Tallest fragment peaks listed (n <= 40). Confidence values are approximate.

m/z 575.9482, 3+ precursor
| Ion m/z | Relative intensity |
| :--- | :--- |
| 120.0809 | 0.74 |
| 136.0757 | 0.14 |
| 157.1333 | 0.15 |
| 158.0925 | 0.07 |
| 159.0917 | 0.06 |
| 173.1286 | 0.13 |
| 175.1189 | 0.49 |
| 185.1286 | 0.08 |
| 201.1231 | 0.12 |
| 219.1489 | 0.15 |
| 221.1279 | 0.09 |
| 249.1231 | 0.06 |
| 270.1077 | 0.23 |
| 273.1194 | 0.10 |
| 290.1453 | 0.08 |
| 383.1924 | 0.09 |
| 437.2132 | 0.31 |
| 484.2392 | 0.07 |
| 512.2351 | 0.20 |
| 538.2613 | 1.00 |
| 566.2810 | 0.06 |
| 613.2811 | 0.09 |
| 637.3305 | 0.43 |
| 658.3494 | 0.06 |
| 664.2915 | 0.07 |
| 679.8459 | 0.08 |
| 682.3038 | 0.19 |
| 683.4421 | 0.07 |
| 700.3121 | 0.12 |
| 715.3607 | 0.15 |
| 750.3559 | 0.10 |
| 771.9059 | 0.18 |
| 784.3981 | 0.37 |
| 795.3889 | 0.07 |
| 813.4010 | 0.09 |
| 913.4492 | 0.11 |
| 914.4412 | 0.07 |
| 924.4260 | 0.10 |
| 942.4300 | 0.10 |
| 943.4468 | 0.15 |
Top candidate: TPGDLESLEFVTFDR (prob. 99%)
Share of listed intensity explained: 75%
Backbone bonds with an ion: 10 of 14
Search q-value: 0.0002
Protein match: Mycolipanoate synthase (msl3, A0A089QRB9)
Protein positions: 1407-1421
Residues whose order the peaks leave open: T1-L5
Matched peaks:
538.2613: y4
120.0809: F immonium
175.1189: y1
637.3305: y5
784.3981: y6
437.2132: y3
270.1077: PGD internal
512.2351: PGDLE internal
682.3038: b7-H2O
173.1286: SL-CO internal
201.1231: SL internal
700.3121: b7
924.4260: b9-H2O
273.1194: y2-NH3
221.1279: TF-CO internal
383.1924: PGDL internal
813.4010: b8
613.2811: b6
290.1453: y2
795.3889: b8-H2O
484.2392: b5
158.0925: y1-NH3
249.1231: TF internal

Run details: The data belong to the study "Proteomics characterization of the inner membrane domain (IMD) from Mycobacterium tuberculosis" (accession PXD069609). organism=Mycobacterium tuberculosis TBR27. Recorded for this sample: material: inner membrane domain fraction; medium: Middlebrook 7H9 with OADC. For digestion, trypsin was used. Instrument = Q Exactive.